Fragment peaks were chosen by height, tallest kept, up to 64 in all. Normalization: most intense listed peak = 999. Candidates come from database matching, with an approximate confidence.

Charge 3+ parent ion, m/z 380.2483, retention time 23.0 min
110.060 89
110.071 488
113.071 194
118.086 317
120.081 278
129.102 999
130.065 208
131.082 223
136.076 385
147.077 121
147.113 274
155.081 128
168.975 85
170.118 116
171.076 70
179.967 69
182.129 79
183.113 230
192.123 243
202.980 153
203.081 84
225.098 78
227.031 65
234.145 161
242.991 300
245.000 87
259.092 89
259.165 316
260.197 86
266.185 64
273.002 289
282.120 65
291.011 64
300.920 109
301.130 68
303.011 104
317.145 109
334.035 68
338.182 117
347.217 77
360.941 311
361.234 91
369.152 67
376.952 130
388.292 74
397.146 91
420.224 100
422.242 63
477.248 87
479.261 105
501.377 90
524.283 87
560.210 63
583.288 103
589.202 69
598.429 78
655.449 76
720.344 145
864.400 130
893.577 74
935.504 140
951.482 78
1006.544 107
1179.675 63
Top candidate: QVQKGPLKLK
Confidence: 90%
Modified residues: none | Precursor mass error: -0.3 ppm | Cleavages seen: 6 of 9 | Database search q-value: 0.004 | Organism: Homo sapiens | Observed mass: 1137.723 Da
Peak identities:
- 129.102: y1-H2O
- 147.113: y1
- 260.197: y2
- 338.182: b3-H2O
- 388.292: y3
- 501.377: y4
- 524.283: b5-NH3
- 598.429: y5
- 655.449: y6

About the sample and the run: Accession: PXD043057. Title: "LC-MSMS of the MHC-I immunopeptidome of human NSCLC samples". Source species: Homo sapiens. Conditions of this sample: material: lung tumor tissue; clinical group: non-small cell lung carcinoma; extract: MHC class I immunoprecipitation (W6/32), eluted peptides. These are peptides measured without any protease digest. Spectrometer: orbitrap.